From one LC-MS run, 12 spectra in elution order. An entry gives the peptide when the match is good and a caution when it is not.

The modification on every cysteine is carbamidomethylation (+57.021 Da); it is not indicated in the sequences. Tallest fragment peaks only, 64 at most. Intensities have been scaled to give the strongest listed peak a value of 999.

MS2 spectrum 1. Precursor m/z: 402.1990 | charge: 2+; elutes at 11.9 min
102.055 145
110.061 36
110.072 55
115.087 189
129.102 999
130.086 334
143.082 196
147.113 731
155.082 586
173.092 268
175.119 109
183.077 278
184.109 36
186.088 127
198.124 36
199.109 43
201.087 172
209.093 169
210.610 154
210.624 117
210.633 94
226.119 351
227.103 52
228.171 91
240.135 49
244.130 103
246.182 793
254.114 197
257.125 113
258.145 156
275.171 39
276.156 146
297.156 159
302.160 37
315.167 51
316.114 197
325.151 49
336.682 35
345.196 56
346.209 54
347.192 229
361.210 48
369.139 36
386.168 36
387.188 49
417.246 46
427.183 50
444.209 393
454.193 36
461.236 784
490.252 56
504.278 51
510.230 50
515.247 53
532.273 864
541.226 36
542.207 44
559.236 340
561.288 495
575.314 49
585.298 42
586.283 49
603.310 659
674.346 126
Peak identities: y1-H2O (129.102), y5 (532.273), y4 (461.236), y1 (147.113), y6 (603.310), y4-NH3 (444.209), y1-NH3 (130.086), b2-H2O (183.077), a2 (173.092), y3 (347.192), b3-H2O (254.114), internal-AA (143.082), internal-AA-CO (115.087), b2 (201.087), y2-H2O (258.145), y2 (276.156), a1 (102.055), internal-AN (186.088), y7 (674.346), internal-AAN (257.125), a3 (244.130), y5-NH3 (515.247), b6-H2O (510.230), b4-H2O (325.151), y6-NH3 (586.283), y6++ (302.160), internal-ANAQ(deam) (386.168)
Candidates:
- EAAANAQ(deam)K (prob. 0.99)
Monoisotopic mass: 802.3821 Da; Bond coverage: 7 of 7; Protein match: Cysteine-rich secretory protein 3 (CRISP3, P54108); Taxon: Homo sapiens; Order not shown by the fragments: none

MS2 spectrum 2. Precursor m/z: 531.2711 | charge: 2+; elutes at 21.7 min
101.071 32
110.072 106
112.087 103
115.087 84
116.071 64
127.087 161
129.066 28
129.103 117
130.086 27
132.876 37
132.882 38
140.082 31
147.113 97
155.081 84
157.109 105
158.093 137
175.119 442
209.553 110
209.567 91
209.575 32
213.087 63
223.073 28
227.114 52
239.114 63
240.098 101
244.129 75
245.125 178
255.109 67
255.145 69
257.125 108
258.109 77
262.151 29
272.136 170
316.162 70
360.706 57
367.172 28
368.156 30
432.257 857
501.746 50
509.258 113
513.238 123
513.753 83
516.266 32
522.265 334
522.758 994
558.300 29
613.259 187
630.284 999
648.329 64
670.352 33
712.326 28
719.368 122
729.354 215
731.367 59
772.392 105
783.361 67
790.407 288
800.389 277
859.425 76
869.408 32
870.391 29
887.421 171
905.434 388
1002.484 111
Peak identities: b6 (630.284), p-NH3++ (522.758), y4 (432.257), y1 (175.119), y9 (905.434), p-H2O++ (522.265), y8 (790.407), b8 (800.389), b7 (729.354), b6-NH3 (613.259), y2-NH3 (245.125), b9 (887.421), b2 (272.136), y1-NH3 (158.093), y7 (719.368), y1-H2O (157.109), y8-H2O (772.392), imm. R-NH3 (112.087), internal-DAA (258.109), a9 (859.425), internal-AAT (244.129), y3-NH3 (316.162), b2-NH3 (255.109), b8-NH3 (783.361), y6 (648.329), b9-H2O (869.408), b9-NH3 (870.391), y2 (262.151), b7-NH3 (712.326)
Candidates:
- RDAATDVASR (prob. 0.99)
Monoisotopic mass: 1060.5261 Da; Bond coverage: 8 of 9; Protein match: Protein-glutamine gamma-glutamyltransferase E (TGM3, Q08188); Taxon: Homo sapiens; Order not shown by the fragments: T5-D6

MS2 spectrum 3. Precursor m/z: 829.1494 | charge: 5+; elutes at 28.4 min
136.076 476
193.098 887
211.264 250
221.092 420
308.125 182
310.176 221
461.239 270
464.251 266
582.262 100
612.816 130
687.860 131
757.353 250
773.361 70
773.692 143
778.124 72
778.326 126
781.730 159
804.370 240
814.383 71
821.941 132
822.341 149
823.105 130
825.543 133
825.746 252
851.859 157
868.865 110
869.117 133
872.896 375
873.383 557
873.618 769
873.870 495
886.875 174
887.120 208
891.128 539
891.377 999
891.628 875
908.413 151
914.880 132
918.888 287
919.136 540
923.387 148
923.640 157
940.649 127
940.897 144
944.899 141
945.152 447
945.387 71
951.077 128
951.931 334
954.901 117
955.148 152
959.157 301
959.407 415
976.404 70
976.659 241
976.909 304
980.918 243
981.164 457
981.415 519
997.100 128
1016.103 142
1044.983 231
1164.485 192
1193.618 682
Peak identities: a2 (193.098), imm. Y (136.076), b2 (221.092), y16++ (872.896), y18++ (951.931), p-NH3^5 13C (825.746), y15++ (804.370), y20++ (1044.983), b3 (308.125), y17++ (908.413), y22+++ 13C (773.692), p-NH3^5 (825.543), y27+++ (951.077), y16+++ (582.262), y7 (814.383), y22+++ (773.361)
Candidates:
- GYSGSQASDNEGHSEDSDTQSVSAHGQAGSHQQSHQESAR isolated at M+1 (prob. 0.30)
- GYSGSQASDN(deam)EGHSEDSDTQSVSAHGQAGSHQQSHQESAR (prob. 0.25)
- GYSGSQ(deam)ASDNEGHSEDSDTQSVSAHGQAGSHQQSHQESAR (prob. 0.20)
- GYSGSQASDNEGHSEDSDTQ(deam)SVSAHGQAGSHQQSHQESAR (prob. 0.15)
Protein match: Filaggrin (FLG, P20930); Taxon: Homo sapiens

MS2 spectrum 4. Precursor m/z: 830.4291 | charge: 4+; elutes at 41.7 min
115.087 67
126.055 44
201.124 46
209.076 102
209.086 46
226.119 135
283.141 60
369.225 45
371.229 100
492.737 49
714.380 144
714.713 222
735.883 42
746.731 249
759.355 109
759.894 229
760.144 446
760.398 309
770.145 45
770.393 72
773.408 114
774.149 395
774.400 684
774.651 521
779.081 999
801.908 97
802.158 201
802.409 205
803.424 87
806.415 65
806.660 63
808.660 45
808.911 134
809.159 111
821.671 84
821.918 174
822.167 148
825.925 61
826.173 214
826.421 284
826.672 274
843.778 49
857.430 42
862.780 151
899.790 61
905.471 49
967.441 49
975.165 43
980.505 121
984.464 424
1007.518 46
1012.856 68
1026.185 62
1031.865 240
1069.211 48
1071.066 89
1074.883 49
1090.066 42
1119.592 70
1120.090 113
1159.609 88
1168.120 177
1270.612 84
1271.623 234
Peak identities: y22+++ (779.081), y30++++ 13C (774.400), y30++++ 13C2 (774.651), y29++++ 13C (760.144), b10 (984.464), y30++++ (774.149), y29++++ 13C2 (760.398), p-NH3++++ 13C (826.421), p-NH3++++ 13C2 (826.672), y21+++ (746.731), y30+++ (1031.865), b26-H2O++ (1271.623), y29++++ (759.894), y20+++ 13C (714.713), p-NH3++++ (826.173), y22++ (1168.120), y25+++ (862.780), y20+++ (714.380), b2 (226.119), y28+++ (980.505), y21++ 13C (1120.090), y20++ (1071.066), y22-NH3++ (1159.609), y15++ (803.424), y21++ (1119.592), y29+++ (1012.856), p-H2O++++ (825.925), b3 (283.141), y24+++ (843.778), y26+++ (905.471), b10-NH3 (967.441), b10++ (492.737), y3 (369.225), b17++ (857.430)
Candidates:
- PQGPPQQGGHPPPPQGRPQGPPQQGGHPRPPR (prob. 0.90)
Monoisotopic mass: 3317.6779 Da; Bond coverage: 11 of 31; Protein match: Salivary acidic proline-rich phosphoprotein 1/2 (PRH1, P02810); Taxon: Homo sapiens; Order not shown by the fragments: P1-Q2, P5-Q6, G9-H10, P13-R17, P18-R29, P30-R32

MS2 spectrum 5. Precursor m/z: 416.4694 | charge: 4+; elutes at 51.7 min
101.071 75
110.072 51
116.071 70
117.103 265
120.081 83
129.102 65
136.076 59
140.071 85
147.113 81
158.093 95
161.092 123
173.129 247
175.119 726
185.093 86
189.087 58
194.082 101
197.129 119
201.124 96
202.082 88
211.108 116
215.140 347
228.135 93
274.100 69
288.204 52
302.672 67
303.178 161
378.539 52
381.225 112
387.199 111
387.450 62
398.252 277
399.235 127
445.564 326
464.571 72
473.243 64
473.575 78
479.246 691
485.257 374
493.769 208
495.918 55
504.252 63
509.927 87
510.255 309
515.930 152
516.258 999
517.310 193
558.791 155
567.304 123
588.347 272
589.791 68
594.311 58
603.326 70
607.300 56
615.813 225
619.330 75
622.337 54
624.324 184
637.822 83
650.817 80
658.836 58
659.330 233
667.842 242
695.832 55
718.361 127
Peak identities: y1 (175.119), y11+++ (479.246), y7-NH3++ (485.257), y10+++ (445.564), y10++ (667.842), y10-NH3++ (659.330), y9-NH3++ (615.813), y7++ (493.769), y9++ (624.324), y8-NH3++ (558.791), y11++ (718.361), internal-TS-CO (161.092), y8++ (567.304), b2-NH3 (211.108), y1-NH3 (158.093), b2 (228.135), internal-SN (202.082), imm. F (120.081), imm. Q (101.071), y4++ (302.672), y10-H2O++ (658.836), internal-TS (189.087), y8+++ (378.539)
Candidates:
- VQTSNFPRECIRR (prob. 0.99)
Monoisotopic mass: 1661.8420 Da; Bond coverage: 7 of 12; Protein match: Guanylate-binding protein 6 (GBP6, Q6ZN66); Taxon: Homo sapiens; Order not shown by the fragments: V1-Q2, P7-E9, C10-R12

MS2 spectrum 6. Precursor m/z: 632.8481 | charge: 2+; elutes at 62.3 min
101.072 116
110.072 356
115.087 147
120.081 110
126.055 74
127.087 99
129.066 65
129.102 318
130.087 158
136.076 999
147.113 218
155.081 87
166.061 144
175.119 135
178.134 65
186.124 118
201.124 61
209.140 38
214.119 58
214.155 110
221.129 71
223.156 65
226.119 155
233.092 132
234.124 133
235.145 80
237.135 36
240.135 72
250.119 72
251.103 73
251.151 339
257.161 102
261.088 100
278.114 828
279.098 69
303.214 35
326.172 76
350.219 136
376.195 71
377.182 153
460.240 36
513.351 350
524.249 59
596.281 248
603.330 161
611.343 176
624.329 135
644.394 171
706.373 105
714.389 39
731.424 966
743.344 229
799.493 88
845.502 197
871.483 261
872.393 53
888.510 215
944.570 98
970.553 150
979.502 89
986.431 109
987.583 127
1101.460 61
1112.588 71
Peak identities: imm. Y (136.076), y6 (731.424), b2 (278.114), y4 (513.351), y1-H2O (129.102), y7-NH3 (871.483), y1 (147.113), y7 (888.510), y5 (644.394), y1-NH3 (130.087), b3 (377.182), y8-NH3 (970.553), p-NH3++ (624.329), y8 (987.583), internal-NV-CO (186.124), internal-VR(cit) (257.161), b2-NH3 (261.088), a2 (250.119), internal-NV (214.119), y2 (303.214)
Candidates:
- YNVR(cit)SMPIRK (prob. 0.99)
Monoisotopic mass: 1263.6758 Da; Bond coverage: 7 of 9; Order not shown by the fragments: Y1-N2, P7-I8

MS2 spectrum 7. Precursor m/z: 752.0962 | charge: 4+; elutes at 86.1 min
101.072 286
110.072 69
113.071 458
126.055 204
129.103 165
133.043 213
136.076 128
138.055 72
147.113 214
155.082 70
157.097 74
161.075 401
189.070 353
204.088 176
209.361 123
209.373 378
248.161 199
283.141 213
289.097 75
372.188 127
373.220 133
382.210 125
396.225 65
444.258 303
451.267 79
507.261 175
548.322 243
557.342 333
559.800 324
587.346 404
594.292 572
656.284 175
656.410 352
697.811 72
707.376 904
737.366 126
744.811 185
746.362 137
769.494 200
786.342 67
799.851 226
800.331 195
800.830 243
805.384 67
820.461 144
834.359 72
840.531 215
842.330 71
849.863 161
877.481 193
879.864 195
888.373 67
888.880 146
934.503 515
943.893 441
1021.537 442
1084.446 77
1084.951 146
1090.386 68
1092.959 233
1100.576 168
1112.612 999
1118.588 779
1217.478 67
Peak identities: y6 (707.376), y11 (1118.588), y5 (594.292), y9 (934.503), y10 (1021.537), b16++ (943.893), a2 (161.075), b2 (189.070), y11++ (559.800), imm. Q (101.072), b20++ (1092.959), b14++ (799.851), y1 (147.113), imm. C(cam) (133.043), internal-PGQ (283.141), y2 (248.161), b15++ (879.864), y8 (877.481), y4 (507.261), y11-H2O (1100.576), y1-H2O (129.103), b20-NH3++ 13C (1084.951), y7 (820.461), internal-PGQV (382.210), b20-NH3++ (1084.446), internal-CQ (289.097), b7 (842.330), internal-PG (155.082), imm. H (110.072), b10 (1217.478)
Candidates:
- GMVCQEHSCKPGQVCQPSGGILSCVTK isolated at M+1 (prob. 0.90)
Monoisotopic mass: 3003.3493 Da; Bond coverage: 15 of 26; Protein match: IgGFc-binding protein (FCGBP, Q9Y6R7); Taxon: Homo sapiens; Order not shown by the fragments: G1-M2, V3-H7, S8-K10, P11-V14, C24-V25

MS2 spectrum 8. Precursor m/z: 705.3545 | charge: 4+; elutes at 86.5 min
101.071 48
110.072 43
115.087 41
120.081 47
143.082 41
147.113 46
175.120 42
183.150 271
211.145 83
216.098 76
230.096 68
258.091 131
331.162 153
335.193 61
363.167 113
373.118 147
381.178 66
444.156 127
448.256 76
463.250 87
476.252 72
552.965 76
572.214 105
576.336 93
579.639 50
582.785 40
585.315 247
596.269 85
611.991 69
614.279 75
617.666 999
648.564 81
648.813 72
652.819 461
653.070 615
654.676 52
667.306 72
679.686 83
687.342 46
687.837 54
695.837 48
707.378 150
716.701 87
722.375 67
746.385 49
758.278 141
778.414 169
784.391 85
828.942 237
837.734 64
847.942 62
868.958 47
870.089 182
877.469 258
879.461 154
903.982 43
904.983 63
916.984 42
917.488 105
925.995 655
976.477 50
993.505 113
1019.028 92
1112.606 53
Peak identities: y16+++ (617.666), y16++ (925.995), y23++++ 13C (653.070), y23++++ (652.819), a2 (183.150), y15++ (877.469), y15+++ (585.315), y14++ (828.942), y23+++ (870.089), internal-PCD (373.118), internal-PC (258.091), internal-PCDA (444.156), internal-PCDAQ (572.214), y16-NH3++ (917.488), y18++ (1019.028), y21+++ (784.391), b2 (211.145), y18+++ (679.686), y14+++ (552.965), internal-PC-CO (230.096), y19+++ (722.375), internal-GQ(deam)PP (381.178), y22+++ (837.734), imm. Q (101.071), y15-NH3++ (868.958), imm. F (120.081), y1 (175.120), y16-H2O++ (916.984)
Candidates:
- PLPCDAQGQ(deam)PPPCNRPGFVTVTRPR (prob. 0.80)
- PLPCDAQ(deam)GQPPPCNRPGFVTVTRPR (prob. 0.05)
Too few site-determining ions to place the modification firmly.
Protein match: Mucin-5B (MUC5B, Q9HC84); Taxon: Homo sapiens

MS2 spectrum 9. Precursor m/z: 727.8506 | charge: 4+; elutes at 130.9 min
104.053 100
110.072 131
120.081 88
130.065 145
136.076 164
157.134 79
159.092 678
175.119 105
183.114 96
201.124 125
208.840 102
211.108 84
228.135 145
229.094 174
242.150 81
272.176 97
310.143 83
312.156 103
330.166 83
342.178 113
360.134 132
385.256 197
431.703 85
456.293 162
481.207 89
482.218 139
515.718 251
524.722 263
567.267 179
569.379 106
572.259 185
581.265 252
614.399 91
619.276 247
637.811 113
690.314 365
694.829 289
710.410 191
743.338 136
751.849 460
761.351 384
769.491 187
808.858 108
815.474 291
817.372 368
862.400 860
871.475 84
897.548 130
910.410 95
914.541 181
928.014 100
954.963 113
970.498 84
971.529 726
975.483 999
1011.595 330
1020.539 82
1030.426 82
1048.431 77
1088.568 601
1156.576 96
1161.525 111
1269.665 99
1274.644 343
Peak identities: y8 (975.483), y7 (862.400), imm. W (159.092), y9 (1088.568), b14++ (751.849), y6 (761.351), b15++ (817.372), y5 (690.314), y10 (1274.644), b13++ (694.829), b10++ (524.722), b11++ (581.265), b10-H2O++ (515.718), y4 (619.276), b11-H2O++ (572.259), internal-NN (229.094), b2 (228.135), y3 (482.218), b14-NH3++ (743.338), internal-NNM (360.134), imm. H (110.072), internal-SL (201.124), b3 (342.178), b12++ (637.811), b11 (1161.525), b15-NH3++ (808.858), y1 (175.119), imm. M (104.053), internal-SL-H2O (183.114), b16++ (910.410), b9++ (481.207), imm. F (120.081), y7++ (431.703), b2-NH3 (211.108), y4++ (310.143), b10-H2O (1030.426), b10 (1048.431)
Candidates:
- LNNAHHCGGSLINNMWILTAAHCFR isolated at M+1 (prob. 0.90)
Monoisotopic mass: 2906.3639 Da; Bond coverage: 17 of 24; Protein match: Transmembrane protease serine 11D (TMPRSS11D, O60235); Taxon: Homo sapiens; Order not shown by the fragments: L1-N2, A4-G9, C23-F24

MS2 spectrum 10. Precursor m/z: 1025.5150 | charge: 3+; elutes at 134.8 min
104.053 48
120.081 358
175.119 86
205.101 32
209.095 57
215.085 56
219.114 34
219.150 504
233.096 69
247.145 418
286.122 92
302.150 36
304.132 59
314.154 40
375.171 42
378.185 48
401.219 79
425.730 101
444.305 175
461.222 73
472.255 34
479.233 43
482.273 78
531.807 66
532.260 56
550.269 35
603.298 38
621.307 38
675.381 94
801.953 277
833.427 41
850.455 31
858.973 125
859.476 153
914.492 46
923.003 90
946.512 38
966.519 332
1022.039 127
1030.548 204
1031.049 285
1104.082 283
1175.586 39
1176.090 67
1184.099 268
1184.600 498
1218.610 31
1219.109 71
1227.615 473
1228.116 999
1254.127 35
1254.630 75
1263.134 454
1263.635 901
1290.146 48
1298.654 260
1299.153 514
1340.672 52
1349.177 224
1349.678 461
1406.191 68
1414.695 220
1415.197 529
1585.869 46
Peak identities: y22++ 13C (1228.116), y23++ 13C (1263.635), y26++ 13C (1415.197), y24++ 13C (1299.153), a2 (219.150), y21++ 13C (1184.600), y22++ (1227.615), y25++ 13C (1349.678), y23++ (1263.134), b2 (247.145), imm. F (120.081), y18++ (966.519), y19++ 13C (1031.049), y20++ (1104.082), y15++ (801.953), y21++ (1184.099), y24++ (1298.654), y25++ (1349.177), y26++ (1414.695), y19++ (1030.548), y3 (444.305), y16++ 13C (859.476), y19-NH3++ (1022.039), y16++ (858.973), y7++ (425.730), y12++ (675.381), internal-MTA-H2O (286.122), y17++ (923.003), y1 (175.119), y8++ (482.273), y23-NH3++ (1254.630), b4-H2O (461.222), y22-NH3++ (1219.109), internal-MT (233.096), y26-NH3++ (1406.191), y21-NH3++ 13C (1176.090), y9++ (531.807), internal-MTA (304.132), b5-H2O (532.260), internal-MT-H2O (215.085), y25-NH3++ (1340.672), y24-NH3++ (1290.146), imm. M (104.053), b3 (378.185), y15-NH3 (1585.869), y17-NH3++ (914.492), b4 (479.233), internal-MTAA (375.171), y7-NH3 (833.427), y21-NH3++ (1175.586), b6-H2O (603.298), b6 (621.307), y8-NH3 (946.512), y23-H2O++ (1254.127), b5 (550.269), internal-MT-CO (205.101), y22-H2O++ (1218.610), y7 (850.455)
Candidates:
- FVMTAASCFQSQNPGVSTVVLGAYDLRR (prob. 0.99)
Monoisotopic mass: 3073.5114 Da; Bond coverage: 18 of 27; Protein match: Azurocidin (AZU1, P20160); Taxon: Homo sapiens; Order not shown by the fragments: F1-V2, P14-V16, S17-V19, G22-D25, L26-R27

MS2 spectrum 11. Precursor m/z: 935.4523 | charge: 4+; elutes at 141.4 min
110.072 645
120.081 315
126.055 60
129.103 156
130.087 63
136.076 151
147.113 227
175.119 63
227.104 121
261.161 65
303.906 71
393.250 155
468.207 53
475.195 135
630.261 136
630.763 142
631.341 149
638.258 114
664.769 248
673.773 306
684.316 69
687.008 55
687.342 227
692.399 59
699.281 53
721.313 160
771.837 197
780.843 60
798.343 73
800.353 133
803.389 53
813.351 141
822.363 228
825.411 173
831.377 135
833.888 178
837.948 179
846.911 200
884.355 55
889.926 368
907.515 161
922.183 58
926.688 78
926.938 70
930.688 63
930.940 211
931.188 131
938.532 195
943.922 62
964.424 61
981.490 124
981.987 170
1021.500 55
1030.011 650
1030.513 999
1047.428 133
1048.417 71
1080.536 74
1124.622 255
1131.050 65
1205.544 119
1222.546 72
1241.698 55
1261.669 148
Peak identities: y17++ 13C (1030.513), y17++ (1030.011), imm. H (110.072), imm. F (120.081), y9 (1124.622), y1 (147.113), y17+++ 13C (687.342), p-NH3++++ (930.940), y8 (938.532), y16++ 13C (981.987), y1-H2O (129.103), y3 (393.250), imm. Y (136.076), y10++ (631.341), y10 (1261.669), p-NH3++++ 13C (931.188), y16++ (981.490), y18++ (1080.536), y19++ (1131.050), y1-NH3 (130.087), p-H2O++++ (930.688), y6 (692.399), y17+++ (687.008), y17-NH3++ (1021.500), internal-PPCTEN (699.281)
Candidates:
- NLQHYYTYHGSLTTPPCTENVHWFVLADFVK isolated at M+1 (prob. 0.50)
- N(deam)LQHYYTYHGSLTTPPCTENVHWFVLADFVK (prob. 0.20)
- NLQ(deam)HYYTYHGSLTTPPCTENVHWFVLADFVK (prob. 0.15)
Protein match: Carbonic anhydrase 6 (CA6, P23280); Taxon: Homo sapiens

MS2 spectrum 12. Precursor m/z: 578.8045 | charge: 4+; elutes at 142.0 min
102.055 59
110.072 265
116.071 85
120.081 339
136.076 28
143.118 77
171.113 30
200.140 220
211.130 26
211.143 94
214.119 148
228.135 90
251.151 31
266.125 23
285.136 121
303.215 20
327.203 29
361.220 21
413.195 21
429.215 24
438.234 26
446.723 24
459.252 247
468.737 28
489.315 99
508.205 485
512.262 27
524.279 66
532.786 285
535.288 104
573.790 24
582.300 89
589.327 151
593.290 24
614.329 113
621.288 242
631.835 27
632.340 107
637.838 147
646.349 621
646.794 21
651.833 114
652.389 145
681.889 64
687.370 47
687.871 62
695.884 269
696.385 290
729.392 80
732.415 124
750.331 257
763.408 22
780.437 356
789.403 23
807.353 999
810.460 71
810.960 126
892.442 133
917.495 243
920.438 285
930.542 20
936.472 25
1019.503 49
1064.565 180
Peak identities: y10++ (646.349), y6 (780.437), imm. F (120.081), y11++ 13C (696.385), y8++ (532.786), y11++ (695.884), imm. H (110.072), y7++ (459.252), y7 (917.495), internal-NI-CO (200.140), y8 (1064.565), y9++ (589.327), internal-VN (214.119), y10-NH3++ (637.838), internal-FH (285.136), y4 (489.315), internal-NI (228.135), internal-GI-CO (143.118), y11-NH3++ 13C (687.871), imm. E (102.055), y11-NH3++ (687.370), internal-HL (251.151), internal-GI (171.113), internal-IVN (327.203), imm. Y (136.076), internal-NIFH (512.262), internal-HQ (266.125), y6-NH3 (763.408), internal-FHQ (413.195), y2 (303.215)
Candidates:
- LEEHLEGIVNIFHQYSVRK isolated at M+1 (prob. 0.85)
- LEEHLEGIVN(deam)IFHQYSVRK (prob. 0.05)
The extra dalton could be deamidation or an isotope peak.
Monoisotopic mass: 2310.2121 Da; Bond coverage: 8 of 18; Protein match: Protein S100-A12 (S100A12, P80511); Taxon: Homo sapiens; Order not shown by the fragments: L1-I8, Q14-Y15, S16-V17, R18-K19

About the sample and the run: In terms of species, the sample is from Homo sapiens. Proteins were digested with trypsin. Tandem mass spectra were obtained by HCD.